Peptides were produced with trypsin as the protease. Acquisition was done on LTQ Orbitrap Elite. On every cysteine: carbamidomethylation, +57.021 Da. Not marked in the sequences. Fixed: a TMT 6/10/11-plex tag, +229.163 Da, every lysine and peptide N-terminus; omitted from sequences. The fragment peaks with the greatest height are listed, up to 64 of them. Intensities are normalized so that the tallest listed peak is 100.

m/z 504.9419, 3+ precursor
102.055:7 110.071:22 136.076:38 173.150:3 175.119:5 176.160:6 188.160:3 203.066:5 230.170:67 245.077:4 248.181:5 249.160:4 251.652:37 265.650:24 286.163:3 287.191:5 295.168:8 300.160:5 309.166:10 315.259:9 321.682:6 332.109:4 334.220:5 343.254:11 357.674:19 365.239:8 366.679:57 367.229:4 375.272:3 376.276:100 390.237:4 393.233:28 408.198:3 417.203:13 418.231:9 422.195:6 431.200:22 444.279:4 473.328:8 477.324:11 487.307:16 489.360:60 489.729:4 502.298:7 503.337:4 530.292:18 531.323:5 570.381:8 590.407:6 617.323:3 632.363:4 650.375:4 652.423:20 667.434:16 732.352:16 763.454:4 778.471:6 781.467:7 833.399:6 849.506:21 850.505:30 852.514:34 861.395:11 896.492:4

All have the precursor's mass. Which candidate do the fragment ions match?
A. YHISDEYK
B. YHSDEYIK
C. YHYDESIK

B, sequence YHSDEYIK. b and y ions matched: 4 for A, 14 for B and 5 for C.

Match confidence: 99%
Peaks accounted for: 376.276 (y1), 230.170 (tag ion), 489.360 (y2), 366.679 (b4++), 136.076 (imm Y), 393.233 (b1), 265.650 (b2++), 110.071 (imm H), 431.200 (b5++), 652.423 (y3), 357.674 (b4-H2O++), 530.292 (b2), 732.352 (b4), 861.395 (b5), 309.166 (b3++), 365.239 (a1), 502.298 (a2), 781.467 (y4), 102.055 (imm E), 422.195 (b5-H2O++), 833.399 (a5), 300.160 (b3-H2O++), 203.066 (internal SD), 332.109 (internal SDE), 763.454 (y4-H2O), 245.077 (internal DE), 896.492 (y5), 617.323 (b3)